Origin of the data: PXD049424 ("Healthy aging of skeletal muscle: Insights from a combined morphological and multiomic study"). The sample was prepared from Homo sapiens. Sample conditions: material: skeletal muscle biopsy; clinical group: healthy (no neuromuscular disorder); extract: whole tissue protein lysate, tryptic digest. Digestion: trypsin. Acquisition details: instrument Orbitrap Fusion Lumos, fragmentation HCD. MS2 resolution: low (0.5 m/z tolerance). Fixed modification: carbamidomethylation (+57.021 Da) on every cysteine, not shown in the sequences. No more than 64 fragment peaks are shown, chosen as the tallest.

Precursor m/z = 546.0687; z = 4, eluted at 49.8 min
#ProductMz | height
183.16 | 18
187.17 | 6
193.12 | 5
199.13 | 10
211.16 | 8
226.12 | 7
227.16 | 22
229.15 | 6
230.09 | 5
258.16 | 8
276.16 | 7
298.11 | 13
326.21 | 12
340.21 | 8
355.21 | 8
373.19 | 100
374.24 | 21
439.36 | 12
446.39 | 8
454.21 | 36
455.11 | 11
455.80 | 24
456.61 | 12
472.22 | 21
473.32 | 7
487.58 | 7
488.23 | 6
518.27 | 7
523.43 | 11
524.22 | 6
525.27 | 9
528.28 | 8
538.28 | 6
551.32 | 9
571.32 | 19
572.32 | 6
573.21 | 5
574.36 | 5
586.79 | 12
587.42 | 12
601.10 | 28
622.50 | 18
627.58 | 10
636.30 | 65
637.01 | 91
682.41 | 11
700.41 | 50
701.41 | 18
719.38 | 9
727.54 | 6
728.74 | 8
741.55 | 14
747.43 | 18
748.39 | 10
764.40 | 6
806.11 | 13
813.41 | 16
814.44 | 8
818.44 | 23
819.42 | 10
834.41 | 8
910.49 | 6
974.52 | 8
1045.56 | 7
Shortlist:
* KPEVPPVKVPEAPIEVVPEK | 99%
PTMs: none; Elemental formula: C102H169N23O29; Calculated monoisotopic mass: 2180.2457 Da; Precursor error: +0.0 ppm; Backbone bonds with an ion: 14 of 19; Observed mass: 2180.246 Da; Order taken from the database: K1-P2, P6-V7, K8-V9, P10-E11, E19-K20
Explained peaks: [(187.17, "y3^2+"), (226.12, "b2"), (258.16, "y2-H2O"), (276.16, "y2"), (355.21, "b3"), (373.19, "y3"), (454.21, "b4"), (455.11, "b4 M+1"), (455.80, "y8^2+"), (472.22, "y4"), (473.32, "y4 M+1"), (551.32, "b5"), (571.32, "y5"), (572.32, "y5 M+1"), (601.10, "b11^2+"), (627.58, "b12-H2O^2+"), (636.30, "b12^2+"), (682.41, "y6-H2O"), (700.41, "y6"), (701.41, "y6 M+1"), (719.38, "a7"), (741.55, "b14^2+"), (747.43, "b7"), (748.39, "b7 M+1"), (806.11, "b15^2+"), (813.41, "y7"), (814.44, "y7 M+1"), (910.49, "y8"), (974.52, "b9")]